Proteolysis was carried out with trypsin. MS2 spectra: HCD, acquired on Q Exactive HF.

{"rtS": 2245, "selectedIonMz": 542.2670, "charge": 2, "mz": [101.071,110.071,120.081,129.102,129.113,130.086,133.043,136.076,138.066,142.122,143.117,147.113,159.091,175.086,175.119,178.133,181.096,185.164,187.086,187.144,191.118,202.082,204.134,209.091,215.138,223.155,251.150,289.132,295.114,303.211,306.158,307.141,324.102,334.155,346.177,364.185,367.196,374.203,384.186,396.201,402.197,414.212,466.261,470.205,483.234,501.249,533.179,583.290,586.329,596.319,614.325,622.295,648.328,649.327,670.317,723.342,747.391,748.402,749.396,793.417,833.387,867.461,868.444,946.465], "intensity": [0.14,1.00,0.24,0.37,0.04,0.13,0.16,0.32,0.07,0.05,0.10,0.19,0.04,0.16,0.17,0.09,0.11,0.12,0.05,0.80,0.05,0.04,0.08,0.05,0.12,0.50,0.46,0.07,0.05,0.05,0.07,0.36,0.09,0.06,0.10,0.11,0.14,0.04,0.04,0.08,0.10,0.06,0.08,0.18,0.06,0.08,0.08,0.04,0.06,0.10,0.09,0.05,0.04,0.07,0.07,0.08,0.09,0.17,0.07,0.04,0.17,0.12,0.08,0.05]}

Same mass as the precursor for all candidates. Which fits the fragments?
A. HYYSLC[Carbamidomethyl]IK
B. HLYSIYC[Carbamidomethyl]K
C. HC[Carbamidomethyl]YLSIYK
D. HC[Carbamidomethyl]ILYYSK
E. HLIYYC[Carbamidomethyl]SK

Answer: B
Looking at matched b and y ions, we get 2 for A, 11 for B, 2 for C, 2 for D and 4 for E.

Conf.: confident
Ions assigned:
imm(H) 110.071
y1-H2O 129.102
y1-NH3 130.086
imm(C(cam)) 133.043
imm(Y) 136.076
y1 147.113
a2 223.155
b2 251.150
y2-H2O 289.132
y2 307.141
internal YC[Carbamidomethyl] 324.102
internal LYS-H2O 346.177
internal LYS 364.185
b3-H2O 396.201
b3 414.212
y3 470.205
b4-H2O 483.234
b4 501.249
y4 583.290
a5 586.329
b5-H2O 596.319
b5 614.325
y5 670.317
y6 833.387
y7 946.465